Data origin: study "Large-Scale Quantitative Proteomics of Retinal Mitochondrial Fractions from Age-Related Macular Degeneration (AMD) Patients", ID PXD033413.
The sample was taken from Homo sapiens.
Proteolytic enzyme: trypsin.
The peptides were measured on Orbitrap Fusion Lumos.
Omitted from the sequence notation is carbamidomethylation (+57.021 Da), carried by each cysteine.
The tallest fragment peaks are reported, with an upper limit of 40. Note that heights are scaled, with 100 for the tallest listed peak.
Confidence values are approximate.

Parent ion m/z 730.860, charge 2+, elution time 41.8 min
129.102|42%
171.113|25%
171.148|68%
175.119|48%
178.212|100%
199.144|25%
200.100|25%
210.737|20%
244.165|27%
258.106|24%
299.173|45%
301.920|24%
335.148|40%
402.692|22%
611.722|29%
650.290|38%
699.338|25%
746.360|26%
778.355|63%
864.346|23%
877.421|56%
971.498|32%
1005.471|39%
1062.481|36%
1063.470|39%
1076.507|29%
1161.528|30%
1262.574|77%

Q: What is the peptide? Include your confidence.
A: VVGEAQVQSLDCR (99%)

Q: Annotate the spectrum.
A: y1 (175.119) | y2 (335.148) | y5 (650.290) | y6 (778.355) | y7 (877.421) | y8 (1005.471) | y9 (1076.507) | y11 (1262.574) | b2 (199.144) | a2 (171.148) | int(AQ) (200.100) | int(GEA) (258.106) | int(AQV) (299.173)

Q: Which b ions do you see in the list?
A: b2.